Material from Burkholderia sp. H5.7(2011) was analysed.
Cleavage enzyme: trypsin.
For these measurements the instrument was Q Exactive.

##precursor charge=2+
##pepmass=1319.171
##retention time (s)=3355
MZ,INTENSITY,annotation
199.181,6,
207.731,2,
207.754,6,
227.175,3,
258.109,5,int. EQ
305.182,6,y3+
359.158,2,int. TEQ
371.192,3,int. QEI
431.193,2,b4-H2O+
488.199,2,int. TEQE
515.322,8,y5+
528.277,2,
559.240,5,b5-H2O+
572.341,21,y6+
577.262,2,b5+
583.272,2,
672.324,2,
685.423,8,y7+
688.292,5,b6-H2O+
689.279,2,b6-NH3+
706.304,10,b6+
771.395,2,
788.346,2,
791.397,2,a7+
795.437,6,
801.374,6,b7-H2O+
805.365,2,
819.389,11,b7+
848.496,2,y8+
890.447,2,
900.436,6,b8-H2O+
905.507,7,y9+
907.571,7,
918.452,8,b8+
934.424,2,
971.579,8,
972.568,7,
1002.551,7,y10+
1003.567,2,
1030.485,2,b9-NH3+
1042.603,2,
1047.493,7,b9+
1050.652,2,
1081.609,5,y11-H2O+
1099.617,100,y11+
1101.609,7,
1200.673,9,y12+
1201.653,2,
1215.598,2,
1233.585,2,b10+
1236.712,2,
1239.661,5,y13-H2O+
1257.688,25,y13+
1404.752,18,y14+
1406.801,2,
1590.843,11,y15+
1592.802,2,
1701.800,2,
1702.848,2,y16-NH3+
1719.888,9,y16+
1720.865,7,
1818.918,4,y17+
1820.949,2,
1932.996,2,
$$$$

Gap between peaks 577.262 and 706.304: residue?
A difference of 129.042 is observed; it matches glutamate (E), residue mass 129.043.

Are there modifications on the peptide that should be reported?
No, nothing to report.

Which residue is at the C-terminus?
That is lysine (K).

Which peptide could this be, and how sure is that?
  FATEQEIVEWFGTPPGYLGPIGTK (high, 99%)

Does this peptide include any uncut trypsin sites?
None were missed.

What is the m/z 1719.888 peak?
Identity of m/z 1719.888: y16+ - the last 16 residues (EWFGTPPGYLGPIGTK), charge 1+.